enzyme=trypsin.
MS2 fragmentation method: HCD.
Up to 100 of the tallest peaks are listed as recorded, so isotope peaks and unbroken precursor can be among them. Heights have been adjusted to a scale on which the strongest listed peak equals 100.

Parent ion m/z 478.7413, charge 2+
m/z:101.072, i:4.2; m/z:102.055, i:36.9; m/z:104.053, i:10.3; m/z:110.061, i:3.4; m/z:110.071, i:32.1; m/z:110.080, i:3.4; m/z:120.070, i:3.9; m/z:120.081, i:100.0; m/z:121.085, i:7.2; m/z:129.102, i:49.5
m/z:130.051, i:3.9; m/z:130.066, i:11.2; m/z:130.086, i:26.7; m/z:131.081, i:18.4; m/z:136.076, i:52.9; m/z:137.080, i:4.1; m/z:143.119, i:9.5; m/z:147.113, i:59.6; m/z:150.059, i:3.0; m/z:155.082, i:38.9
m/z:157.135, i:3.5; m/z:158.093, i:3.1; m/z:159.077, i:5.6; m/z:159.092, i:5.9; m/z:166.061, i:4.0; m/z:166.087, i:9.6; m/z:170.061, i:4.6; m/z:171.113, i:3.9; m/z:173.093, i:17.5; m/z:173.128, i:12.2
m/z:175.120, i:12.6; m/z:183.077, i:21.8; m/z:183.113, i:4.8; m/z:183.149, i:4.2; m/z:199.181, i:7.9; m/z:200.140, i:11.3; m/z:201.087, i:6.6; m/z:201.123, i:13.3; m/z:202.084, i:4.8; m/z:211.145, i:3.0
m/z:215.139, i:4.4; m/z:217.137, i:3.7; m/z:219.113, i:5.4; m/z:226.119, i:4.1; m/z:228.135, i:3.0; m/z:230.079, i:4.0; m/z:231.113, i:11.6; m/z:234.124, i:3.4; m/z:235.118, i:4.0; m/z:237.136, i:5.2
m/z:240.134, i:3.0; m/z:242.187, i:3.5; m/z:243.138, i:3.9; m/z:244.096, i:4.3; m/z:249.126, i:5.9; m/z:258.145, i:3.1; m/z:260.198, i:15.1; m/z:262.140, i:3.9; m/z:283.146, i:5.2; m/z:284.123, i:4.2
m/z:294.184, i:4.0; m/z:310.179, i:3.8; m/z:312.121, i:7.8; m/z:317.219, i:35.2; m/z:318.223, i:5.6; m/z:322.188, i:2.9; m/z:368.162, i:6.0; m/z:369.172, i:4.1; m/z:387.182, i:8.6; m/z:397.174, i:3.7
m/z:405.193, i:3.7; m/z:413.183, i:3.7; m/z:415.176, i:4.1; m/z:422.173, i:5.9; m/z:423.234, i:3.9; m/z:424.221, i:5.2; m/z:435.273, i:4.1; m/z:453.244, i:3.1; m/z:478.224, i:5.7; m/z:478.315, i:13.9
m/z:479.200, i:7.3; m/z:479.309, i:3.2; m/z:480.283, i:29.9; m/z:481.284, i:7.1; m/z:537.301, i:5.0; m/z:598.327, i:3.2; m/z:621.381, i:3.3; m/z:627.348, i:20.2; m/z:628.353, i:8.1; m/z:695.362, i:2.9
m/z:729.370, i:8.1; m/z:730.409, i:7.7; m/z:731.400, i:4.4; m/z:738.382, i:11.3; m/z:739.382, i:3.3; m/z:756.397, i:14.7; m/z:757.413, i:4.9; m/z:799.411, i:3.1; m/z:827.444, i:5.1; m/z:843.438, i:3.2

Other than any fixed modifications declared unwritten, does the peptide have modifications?
Nope.

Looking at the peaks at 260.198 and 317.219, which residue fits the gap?
Delta = 57.021; match: glycine (G) (residue mass 57.021).

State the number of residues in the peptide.
Residue count: 8.

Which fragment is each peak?
102.055 (a1), 120.081 (immonium F), 121.085 (immonium F M+1), 129.102 (y1-H2O), 130.086 (y1-NH3), 136.076 (immonium Y), 137.080 (immonium Y M+1), 143.119 (int(GI-CO)), 147.113 (y1), 171.113 (int(GI)), 173.093 (a2), 183.077 (b2-H2O), 201.087 (b2), 242.187 (y2-H2O), 260.198 (y2), 312.121 (b3-H2O), 317.219 (y3), 318.223 (y3 M+1), 368.162 (int(FYG)), 627.348 (y5), 628.353 (y5 M+1), 738.382 (y6-H2O), 739.382 (y6-H2O M+1), 756.397 (y6)

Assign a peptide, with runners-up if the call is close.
{"EAEFYGIK": 0.99}